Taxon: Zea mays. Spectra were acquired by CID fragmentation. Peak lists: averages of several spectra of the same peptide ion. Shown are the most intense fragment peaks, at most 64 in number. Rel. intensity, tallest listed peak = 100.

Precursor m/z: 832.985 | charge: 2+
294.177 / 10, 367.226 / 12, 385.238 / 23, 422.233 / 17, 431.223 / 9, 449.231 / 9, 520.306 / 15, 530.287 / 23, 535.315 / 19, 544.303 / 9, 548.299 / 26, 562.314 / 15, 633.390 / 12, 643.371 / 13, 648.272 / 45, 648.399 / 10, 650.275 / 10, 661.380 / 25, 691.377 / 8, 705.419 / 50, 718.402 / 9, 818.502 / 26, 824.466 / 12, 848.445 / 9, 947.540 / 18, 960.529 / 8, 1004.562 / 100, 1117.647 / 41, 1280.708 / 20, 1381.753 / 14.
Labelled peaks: 294.177 -> y2, 422.233 -> y3, 535.315 -> y4, 648.399 -> y5, 705.419 -> y6, 818.502 -> y7, 947.540 -> y8, 1004.562 -> y9, 1117.647 -> y10, 1280.708 -> y11, 1381.753 -> y12, 691.377 -> y12^2, 385.238 -> b4, 548.299 -> b5, 661.380 -> b6, 718.402 -> b7, 960.529 -> b9, 367.226 -> b4-H2O, 530.287 -> b5-H2O, 643.371 -> b6-H2O, 520.306 -> a5, 633.390 -> a6, 824.466 -> parent-NH3^2
Possible sequences:
1. LAVTYLGELGLLQFK (confidence 0.99)
Elemental formula: C80H129N17O21; Order not shown by the fragments: L1-V3, F14-K15